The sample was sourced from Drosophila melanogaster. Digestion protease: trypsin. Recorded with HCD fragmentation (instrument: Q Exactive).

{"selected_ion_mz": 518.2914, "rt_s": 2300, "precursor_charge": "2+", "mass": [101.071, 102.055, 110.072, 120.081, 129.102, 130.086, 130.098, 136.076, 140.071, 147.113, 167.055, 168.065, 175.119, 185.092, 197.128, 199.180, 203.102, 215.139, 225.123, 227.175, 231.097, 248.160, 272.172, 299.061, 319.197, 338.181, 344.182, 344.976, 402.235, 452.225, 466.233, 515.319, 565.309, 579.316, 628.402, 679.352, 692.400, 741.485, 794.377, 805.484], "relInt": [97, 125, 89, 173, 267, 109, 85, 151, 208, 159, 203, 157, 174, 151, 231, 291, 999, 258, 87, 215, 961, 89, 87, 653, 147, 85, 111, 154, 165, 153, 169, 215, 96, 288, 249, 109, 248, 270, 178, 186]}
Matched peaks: 203.102 a2, 231.097 b2, 579.316 y5, 741.485 y7-CH4SO, 129.102 y1-H2O, 628.402 y6-CH4SO, 692.400 y6, 515.319 y5-CH4SO, 805.484 y7, 466.233 y4, 402.235 y4-CH4SO, 147.113 y1, 319.197 y3, 102.055 imm E, 344.182 b3, 130.086 y1-NH3, 248.160 y2
Peptide call: TEIIIM(ox)ATK [99%]
Modified residues: oxidation on M6
Molecular formula: C45H82N10O15S
Calculated monoisotopic mass: 1034.5682 Da
Share of listed intensity explained: 54%
Bond coverage: 7 of 8
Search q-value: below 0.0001